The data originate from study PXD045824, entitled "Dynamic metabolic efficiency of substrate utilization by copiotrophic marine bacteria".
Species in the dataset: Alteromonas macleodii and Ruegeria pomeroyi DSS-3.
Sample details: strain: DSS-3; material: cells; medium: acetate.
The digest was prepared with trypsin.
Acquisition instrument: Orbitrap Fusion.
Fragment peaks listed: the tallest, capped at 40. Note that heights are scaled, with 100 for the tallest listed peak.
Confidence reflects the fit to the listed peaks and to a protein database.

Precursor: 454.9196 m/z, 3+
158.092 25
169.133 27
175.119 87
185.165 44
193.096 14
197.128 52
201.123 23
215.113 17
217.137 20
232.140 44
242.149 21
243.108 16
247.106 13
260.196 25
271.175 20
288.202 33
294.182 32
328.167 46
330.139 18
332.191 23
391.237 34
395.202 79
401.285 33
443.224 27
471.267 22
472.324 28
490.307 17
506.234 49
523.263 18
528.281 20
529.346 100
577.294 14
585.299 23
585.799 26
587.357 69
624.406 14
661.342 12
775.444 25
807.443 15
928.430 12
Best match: ISNQIGYPVMIK (0.99)
Modified residues: none; Theoretical neutral mass: 1361.7377 Da; Precursor mass error: -0.5 ppm; Intensity explained: 20%; Bonds covered: 7 of 11; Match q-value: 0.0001; Source protein: Propionyl-CoA carboxylase alpha chain (pccA, Q5LUF3); Position in protein: 147-158; Species: Ruegeria pomeroyi; Residues whose order the peaks leave open: I1-S2, N3-Q4, G6-Y7, I11-K12
Labelled peaks: y5 (587.357); y3 (391.237); y5++ (294.182); b4 (443.224); y2 (260.196); b2 (201.123); y4 (490.307); y7 (807.443)